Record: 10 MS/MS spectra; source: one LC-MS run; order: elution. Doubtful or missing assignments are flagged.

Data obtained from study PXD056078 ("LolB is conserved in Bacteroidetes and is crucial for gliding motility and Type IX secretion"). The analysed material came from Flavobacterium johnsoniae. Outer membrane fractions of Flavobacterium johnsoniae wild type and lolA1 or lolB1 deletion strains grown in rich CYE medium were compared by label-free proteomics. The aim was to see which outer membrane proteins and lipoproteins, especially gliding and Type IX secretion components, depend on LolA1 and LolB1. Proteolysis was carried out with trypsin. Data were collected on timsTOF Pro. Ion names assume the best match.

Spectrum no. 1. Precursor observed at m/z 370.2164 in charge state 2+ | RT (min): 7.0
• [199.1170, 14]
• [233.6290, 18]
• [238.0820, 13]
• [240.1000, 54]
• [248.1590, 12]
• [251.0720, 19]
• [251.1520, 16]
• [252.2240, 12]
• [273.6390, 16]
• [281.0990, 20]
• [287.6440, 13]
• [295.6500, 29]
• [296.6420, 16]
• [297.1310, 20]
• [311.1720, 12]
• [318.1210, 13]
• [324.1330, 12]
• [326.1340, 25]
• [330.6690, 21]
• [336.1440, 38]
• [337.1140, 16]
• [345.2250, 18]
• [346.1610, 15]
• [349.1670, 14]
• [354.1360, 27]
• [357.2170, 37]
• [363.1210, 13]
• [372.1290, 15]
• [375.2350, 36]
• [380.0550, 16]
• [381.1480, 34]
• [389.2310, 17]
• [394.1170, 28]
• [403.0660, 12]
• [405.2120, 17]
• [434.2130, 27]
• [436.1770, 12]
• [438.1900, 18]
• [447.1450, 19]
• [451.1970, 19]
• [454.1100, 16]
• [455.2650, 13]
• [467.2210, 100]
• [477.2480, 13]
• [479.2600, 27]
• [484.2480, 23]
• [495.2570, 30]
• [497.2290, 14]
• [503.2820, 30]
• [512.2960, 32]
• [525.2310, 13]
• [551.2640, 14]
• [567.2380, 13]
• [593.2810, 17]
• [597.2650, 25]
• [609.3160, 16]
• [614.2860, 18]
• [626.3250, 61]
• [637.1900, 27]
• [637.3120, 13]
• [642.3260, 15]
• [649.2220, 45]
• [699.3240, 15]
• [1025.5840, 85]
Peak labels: -
Peptide call: no reliable match

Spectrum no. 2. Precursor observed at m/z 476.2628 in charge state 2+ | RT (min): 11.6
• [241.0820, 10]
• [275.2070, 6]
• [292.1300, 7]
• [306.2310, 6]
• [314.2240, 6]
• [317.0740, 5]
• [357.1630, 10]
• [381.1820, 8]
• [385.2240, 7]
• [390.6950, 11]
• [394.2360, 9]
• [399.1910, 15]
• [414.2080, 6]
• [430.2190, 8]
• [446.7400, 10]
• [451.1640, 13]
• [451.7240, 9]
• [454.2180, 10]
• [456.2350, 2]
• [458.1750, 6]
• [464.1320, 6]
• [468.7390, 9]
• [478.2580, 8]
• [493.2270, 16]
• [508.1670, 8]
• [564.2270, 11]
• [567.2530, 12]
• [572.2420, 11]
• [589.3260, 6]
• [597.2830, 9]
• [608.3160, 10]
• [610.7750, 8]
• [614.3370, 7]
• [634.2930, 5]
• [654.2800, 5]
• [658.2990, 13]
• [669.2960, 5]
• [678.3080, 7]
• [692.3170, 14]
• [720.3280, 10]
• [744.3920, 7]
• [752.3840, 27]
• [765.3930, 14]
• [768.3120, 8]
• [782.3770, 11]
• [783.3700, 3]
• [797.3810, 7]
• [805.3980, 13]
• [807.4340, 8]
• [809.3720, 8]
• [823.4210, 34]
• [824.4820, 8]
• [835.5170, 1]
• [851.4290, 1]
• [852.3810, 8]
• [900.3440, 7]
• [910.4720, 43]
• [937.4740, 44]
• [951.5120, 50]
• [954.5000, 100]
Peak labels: y5 = 589.3260, y6 = 752.3840, y7 = 823.4210, b6 = 692.3170, b7 = 805.3980, precursor = 951.5120
Peptide call: KAYEEAIK (0.85)
Chemical formula: C43H70N10O14
Monoisotopic mass: 950.5073 Da

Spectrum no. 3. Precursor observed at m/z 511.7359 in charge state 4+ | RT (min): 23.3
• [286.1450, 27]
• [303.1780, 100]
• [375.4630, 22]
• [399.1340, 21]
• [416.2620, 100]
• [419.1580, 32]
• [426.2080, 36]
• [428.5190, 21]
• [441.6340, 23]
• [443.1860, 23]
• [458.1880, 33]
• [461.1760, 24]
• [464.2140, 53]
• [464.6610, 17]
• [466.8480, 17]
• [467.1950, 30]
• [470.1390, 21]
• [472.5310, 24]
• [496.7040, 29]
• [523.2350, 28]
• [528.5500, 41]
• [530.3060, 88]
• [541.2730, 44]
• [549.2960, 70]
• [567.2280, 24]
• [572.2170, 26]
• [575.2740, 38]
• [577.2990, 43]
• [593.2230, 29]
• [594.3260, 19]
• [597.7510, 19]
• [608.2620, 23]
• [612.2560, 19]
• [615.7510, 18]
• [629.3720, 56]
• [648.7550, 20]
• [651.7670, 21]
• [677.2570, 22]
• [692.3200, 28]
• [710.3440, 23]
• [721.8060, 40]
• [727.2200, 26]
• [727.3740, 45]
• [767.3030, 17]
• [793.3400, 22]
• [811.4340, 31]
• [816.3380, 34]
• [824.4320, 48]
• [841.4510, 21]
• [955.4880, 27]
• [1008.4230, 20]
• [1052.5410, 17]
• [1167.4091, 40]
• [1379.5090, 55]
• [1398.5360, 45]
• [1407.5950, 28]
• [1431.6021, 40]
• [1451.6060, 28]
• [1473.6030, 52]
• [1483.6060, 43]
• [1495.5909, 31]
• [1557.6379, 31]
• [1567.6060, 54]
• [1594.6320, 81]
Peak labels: -
Peptide call: unknown

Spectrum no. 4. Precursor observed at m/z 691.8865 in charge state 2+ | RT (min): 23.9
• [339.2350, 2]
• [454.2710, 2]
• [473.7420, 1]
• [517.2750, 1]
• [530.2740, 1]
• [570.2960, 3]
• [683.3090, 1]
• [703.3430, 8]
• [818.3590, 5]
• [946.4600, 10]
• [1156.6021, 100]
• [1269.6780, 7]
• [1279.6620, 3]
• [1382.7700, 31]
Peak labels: -
Peptide call: none found

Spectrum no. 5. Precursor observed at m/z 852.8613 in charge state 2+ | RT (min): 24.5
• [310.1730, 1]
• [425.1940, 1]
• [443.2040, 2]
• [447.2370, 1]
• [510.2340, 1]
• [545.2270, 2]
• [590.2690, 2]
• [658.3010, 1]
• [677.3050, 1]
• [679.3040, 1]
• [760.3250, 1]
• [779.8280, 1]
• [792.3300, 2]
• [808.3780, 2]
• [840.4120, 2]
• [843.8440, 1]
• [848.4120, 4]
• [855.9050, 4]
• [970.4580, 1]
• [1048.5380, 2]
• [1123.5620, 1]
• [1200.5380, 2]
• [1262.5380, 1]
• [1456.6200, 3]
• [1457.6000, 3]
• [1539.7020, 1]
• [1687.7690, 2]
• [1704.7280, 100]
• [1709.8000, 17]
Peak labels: -
Peptide call: unidentified

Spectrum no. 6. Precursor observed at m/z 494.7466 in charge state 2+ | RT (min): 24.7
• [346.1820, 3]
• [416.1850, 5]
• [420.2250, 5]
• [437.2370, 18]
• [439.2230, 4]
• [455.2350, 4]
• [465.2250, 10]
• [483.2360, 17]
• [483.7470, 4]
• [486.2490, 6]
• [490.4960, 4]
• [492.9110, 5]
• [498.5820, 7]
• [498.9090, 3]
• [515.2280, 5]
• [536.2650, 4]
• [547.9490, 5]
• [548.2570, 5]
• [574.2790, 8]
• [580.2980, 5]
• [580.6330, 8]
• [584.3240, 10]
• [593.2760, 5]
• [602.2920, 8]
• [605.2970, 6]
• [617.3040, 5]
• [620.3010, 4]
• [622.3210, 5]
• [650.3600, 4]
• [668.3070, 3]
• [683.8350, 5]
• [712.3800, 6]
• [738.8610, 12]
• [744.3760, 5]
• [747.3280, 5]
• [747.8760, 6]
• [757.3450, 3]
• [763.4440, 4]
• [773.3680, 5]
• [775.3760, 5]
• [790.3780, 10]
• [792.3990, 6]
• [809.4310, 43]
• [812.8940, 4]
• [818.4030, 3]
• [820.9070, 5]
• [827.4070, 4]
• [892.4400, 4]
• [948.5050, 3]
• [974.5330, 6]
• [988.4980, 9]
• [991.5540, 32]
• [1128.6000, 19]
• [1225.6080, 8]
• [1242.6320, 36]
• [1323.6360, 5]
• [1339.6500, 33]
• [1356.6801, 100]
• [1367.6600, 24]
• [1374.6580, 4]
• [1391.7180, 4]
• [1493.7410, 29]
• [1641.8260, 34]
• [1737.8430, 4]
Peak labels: -
Peptide call: unidentified
Part of the spectrum fits: HTPFHNNYRPQFYVR (4+), giving b4 = 483.2360, y5 = 712.3800, y6 = 809.4310, y8 = 1128.6000, y9 = 1242.6320, y10 = 1356.6801, y11 = 1493.7410

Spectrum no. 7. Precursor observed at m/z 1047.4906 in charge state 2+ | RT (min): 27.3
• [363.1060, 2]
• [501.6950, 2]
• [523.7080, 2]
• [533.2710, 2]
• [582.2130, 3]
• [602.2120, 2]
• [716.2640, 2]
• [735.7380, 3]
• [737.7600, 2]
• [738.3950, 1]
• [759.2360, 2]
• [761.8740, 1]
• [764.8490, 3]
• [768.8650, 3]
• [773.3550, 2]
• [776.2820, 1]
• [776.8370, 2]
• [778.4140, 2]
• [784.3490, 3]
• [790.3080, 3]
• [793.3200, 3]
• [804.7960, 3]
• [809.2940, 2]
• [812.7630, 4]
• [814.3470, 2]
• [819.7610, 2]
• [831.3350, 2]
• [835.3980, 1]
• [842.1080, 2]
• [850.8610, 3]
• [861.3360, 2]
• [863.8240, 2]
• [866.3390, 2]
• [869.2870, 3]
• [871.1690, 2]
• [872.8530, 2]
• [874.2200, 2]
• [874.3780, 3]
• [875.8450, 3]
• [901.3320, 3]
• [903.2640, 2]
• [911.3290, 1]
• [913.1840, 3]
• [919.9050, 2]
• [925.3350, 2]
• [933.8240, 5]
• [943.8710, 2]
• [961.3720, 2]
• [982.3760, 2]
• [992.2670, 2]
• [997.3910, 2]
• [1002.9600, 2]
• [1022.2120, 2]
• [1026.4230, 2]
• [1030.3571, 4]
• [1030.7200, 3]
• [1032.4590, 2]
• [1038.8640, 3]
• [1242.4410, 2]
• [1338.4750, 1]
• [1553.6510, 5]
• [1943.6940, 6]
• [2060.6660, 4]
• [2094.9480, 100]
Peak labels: y4 = 533.2710, y8 = 835.3980, b8 = 1032.4590
Peptide call: (-17.03)-QTNPWKMYVGASGTGDRDK (0.50)

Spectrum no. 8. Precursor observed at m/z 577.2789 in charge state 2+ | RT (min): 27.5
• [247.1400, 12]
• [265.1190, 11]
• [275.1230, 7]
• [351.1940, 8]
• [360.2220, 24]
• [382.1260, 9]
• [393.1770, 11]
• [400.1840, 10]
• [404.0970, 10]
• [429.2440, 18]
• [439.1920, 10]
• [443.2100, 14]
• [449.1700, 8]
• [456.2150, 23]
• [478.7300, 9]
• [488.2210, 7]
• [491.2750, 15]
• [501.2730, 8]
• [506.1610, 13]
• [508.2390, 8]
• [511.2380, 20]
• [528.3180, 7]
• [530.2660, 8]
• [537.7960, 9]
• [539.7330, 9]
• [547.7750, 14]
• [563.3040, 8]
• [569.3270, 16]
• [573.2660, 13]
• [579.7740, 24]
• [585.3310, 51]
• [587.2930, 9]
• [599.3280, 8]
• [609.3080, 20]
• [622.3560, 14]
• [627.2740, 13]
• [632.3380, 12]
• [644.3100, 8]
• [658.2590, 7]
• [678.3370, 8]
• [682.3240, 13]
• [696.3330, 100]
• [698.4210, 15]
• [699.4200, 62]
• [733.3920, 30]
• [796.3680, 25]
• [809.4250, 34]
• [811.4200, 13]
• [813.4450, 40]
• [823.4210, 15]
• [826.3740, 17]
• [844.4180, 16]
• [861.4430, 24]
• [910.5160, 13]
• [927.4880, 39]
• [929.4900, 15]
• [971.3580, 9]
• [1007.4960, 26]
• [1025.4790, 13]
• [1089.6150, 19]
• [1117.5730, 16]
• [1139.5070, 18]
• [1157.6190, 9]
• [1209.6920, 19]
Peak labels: -
Peptide call: no peptide assigned

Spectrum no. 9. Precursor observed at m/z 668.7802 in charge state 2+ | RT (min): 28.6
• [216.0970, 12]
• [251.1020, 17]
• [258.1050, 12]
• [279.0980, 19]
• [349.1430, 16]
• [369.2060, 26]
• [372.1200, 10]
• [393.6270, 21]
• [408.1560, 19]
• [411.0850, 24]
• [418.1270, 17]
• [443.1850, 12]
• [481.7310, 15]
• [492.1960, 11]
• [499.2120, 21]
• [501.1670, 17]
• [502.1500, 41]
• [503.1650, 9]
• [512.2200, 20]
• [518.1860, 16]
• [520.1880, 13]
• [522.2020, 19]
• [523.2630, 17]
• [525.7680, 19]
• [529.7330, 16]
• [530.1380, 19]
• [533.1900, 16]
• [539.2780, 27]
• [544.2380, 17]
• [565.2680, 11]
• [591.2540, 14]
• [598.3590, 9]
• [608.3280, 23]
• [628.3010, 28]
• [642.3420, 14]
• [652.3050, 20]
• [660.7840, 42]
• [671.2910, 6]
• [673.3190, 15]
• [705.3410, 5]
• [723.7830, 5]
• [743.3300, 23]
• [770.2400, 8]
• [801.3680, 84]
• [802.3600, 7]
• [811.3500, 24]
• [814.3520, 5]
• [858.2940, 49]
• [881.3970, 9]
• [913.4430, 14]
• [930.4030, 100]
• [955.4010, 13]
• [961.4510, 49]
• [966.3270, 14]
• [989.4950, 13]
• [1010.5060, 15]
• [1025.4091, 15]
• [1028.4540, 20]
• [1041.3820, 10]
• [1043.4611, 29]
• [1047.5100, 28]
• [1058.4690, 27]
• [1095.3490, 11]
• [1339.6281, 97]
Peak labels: y4 = 539.2780, y6 = 801.3680, y7 = 930.4030, y8 = 1058.4690, y8^2+ = 529.7330, b2 = 279.0980, y5-H2O = 652.3050, b4-H2O = 518.1860, a2 = 251.1020, int. MMQT = 492.1960, int. QEMM = 520.1880
Peptide call: DYQEMMQTYK (0.65)

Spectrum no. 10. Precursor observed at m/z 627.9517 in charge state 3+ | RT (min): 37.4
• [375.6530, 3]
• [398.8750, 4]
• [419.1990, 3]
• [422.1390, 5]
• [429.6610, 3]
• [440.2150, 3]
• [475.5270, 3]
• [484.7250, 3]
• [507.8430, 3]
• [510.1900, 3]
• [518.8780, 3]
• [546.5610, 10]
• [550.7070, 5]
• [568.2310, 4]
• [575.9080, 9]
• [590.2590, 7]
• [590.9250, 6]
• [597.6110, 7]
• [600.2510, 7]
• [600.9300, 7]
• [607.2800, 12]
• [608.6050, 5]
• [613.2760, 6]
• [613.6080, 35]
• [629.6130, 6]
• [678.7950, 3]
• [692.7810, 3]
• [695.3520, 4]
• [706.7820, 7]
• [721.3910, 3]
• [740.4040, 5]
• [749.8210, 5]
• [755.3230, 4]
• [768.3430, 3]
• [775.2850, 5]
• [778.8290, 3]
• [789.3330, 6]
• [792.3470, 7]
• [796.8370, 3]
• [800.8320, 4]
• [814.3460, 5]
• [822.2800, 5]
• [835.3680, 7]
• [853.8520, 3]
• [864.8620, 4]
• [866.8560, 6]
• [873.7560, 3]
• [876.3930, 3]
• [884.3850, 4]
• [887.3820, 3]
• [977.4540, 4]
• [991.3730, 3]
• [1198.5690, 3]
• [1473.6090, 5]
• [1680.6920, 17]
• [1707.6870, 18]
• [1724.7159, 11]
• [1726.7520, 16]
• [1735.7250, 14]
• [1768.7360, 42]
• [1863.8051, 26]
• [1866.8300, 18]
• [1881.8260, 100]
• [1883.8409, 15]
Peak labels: -
Peptide call: none found